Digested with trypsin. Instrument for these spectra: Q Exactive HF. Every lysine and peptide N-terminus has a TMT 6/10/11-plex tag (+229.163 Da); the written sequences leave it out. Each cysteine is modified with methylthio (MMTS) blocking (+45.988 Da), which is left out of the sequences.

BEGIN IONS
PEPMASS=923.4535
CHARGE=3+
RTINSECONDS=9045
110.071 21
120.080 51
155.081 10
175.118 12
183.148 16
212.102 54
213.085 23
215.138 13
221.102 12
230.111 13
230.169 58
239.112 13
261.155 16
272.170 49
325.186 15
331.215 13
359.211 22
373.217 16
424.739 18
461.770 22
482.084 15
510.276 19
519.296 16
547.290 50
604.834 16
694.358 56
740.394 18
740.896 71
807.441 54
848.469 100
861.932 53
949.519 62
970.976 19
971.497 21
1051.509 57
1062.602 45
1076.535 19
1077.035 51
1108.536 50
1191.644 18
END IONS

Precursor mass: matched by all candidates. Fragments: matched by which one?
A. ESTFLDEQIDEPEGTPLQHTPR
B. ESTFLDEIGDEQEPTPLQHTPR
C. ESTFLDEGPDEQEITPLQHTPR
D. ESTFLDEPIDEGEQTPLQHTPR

Choose C, ESTFLDEGPDEQEITPLQHTPR.

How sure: secure
Fragment annotation:
- 175.118: y1
- 272.170: y2
- 373.217: y3
- 510.276: y4
- 848.469: y7
- 424.739: y7^2+
- 949.519: y8
- 1062.602: y9
- 1191.644: y10
- 359.211: b1
- 547.290: b3
- 694.358: b4
- 807.441: b5
- 1051.509: b7
- 1108.536: b8
- 331.215: a1
- 519.296: a3
- 155.081: internal-GP
- 213.085: internal-PD
- 215.138: internal-IT
- 221.102: internal-HT-18
- 239.112: internal-HT
- 110.071: immonium H
- 120.080: immonium F
- 230.169: whole tag